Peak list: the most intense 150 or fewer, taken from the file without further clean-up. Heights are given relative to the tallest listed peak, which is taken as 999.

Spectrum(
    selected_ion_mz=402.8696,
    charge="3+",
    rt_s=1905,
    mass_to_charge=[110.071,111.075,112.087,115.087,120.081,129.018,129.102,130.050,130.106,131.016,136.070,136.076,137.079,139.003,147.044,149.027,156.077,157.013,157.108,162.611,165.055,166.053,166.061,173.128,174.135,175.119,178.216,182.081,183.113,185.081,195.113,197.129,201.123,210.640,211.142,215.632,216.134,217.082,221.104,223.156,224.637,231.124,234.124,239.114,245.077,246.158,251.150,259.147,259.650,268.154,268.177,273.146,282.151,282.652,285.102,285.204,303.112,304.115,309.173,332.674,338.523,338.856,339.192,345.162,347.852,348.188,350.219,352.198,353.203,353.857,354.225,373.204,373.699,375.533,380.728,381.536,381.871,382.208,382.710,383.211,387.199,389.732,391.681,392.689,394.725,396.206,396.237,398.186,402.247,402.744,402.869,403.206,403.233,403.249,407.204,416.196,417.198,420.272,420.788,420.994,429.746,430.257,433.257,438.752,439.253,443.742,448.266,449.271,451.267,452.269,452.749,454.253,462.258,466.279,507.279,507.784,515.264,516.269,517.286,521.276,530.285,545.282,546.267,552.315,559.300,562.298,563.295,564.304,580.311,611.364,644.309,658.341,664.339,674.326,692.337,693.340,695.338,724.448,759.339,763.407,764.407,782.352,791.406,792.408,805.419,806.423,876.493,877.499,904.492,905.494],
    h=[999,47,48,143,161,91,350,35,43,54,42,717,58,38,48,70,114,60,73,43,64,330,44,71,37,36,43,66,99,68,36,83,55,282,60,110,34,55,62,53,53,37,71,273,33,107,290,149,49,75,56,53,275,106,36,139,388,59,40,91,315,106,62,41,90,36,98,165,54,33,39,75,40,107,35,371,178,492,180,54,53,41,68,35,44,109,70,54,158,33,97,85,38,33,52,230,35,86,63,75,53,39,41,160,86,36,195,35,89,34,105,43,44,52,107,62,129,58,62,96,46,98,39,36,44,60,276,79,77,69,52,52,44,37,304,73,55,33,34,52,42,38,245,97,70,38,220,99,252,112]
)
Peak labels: immonium H = 110.07; immonium H 13C = 111.08; immonium R-NH3 = 112.09; immonium Y = 136.08; immonium Y 13C = 137.08; y1 = 166.05; b3-H2O++ = 215.63; b3-H2O++ 13C = 216.13; int. DE-CO = 217.08; int. LH-CO = 223.16; b3++ = 224.64; y2-CH4SO = 239.11; int. DE = 245.08; int. LH = 251.15; b2-NH3 = 268.18; b4-H2O++ = 273.15; b4++ = 282.15; b4++ 13C = 282.65; y2-H2O = 285.10; b2 = 285.20; y2 = 303.11; y2 13C = 304.12; int. VLH = 350.22; y3-CH4SO = 352.20; y3-CH4SO 13C = 353.20; precursor-CH4SO+++ = 381.54; precursor-CH4SO+++ 13C = 381.87; b6-H2O++ = 387.20; b6++ = 396.21; y3-H2O = 398.19; precursor+++ = 402.87; precursor+++ 13C = 403.21; y3 = 416.20; y3 13C = 417.20; a3 = 420.27; b3-H2O = 430.26; b7-H2O++ = 443.74; b3 = 448.27; b3 13C = 449.27; y4-CH4SO = 451.27; y4-CH4SO 13C = 452.27; b7++ = 452.75; y4 = 515.26; y4 13C = 516.27; b8++ = 521.28; b4-H2O = 545.28; b4-NH3 = 546.27; b4 = 563.30; y5-CH4SO = 580.31; y5 = 644.31; a5 = 664.34; b5-H2O = 674.33; b5 = 692.34; b5 13C = 693.34; y6-CH4SO = 695.34; y6 = 759.34; a6 = 763.41; a6 13C = 764.41; b6 = 791.41; b6 13C = 792.41; a7 = 876.49; a7 13C = 877.50; b7 = 904.49; b7 13C = 905.49
Interpretation: RKYDEVLHM(+15.99)
Estimated confidence: near certain
Molecular formula: C52H83N15O16S
Monoisotopic mass: 1205.5863 Da
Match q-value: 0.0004
Neutral mass: 1205.587 Da
Order not fixed by the main ion series: R1-K2

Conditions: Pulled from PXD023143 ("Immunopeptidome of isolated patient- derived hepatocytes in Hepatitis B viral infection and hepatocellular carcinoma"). Material from Homo sapiens was analysed. Sample details: extract: HLA-I bound peptides (immunoprecipitation). No protease digestion was performed before the peptides were measured. Run on Orbitrap Fusion Lumos, fragmented with HCD.